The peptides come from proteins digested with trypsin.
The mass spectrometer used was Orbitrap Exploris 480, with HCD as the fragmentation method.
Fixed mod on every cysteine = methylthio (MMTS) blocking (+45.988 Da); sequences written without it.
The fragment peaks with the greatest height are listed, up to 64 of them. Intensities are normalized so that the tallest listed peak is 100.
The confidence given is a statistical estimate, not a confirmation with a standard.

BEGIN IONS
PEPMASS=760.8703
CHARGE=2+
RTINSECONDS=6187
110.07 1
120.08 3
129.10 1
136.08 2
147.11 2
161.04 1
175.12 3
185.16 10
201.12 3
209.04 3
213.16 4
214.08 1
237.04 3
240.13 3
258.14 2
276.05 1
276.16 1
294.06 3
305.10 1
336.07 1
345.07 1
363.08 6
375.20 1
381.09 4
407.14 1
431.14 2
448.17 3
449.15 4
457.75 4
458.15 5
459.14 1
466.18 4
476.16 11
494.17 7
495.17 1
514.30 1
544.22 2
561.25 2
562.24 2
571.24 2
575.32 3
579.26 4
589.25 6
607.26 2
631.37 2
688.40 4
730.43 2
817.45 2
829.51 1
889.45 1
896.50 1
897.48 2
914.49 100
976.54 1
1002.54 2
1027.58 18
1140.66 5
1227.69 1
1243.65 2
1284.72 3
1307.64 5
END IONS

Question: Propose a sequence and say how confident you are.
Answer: SCGSLLPELSLAER
Conf.: 0.90

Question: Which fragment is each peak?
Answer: 175.12 = y1, 375.20 = y3, 575.32 = y5, 688.40 = y6, 817.45 = y7, 914.49 = y8, 457.75 = y8^2, 1027.58 = y9, 1140.66 = y10, 1227.69 = y11, 1284.72 = y12, 237.04 = b2, 294.06 = b3, 381.09 = b4, 494.17 = b5, 607.26 = b6, 276.05 = b3-18, 363.08 = b4-18, 476.16 = b5-18, 589.25 = b6-18, 209.04 = a2, 466.18 = a5, 579.26 = a6, 201.12 = int SL, 240.13 = int GSL-18, 258.14 = int GSL, 407.14 = int CGSL

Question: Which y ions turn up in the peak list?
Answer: y1, y3, y5, y6, y7, y8, y9, y10, y11 and y12.

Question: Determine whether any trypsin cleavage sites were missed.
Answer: Missed sites: 0.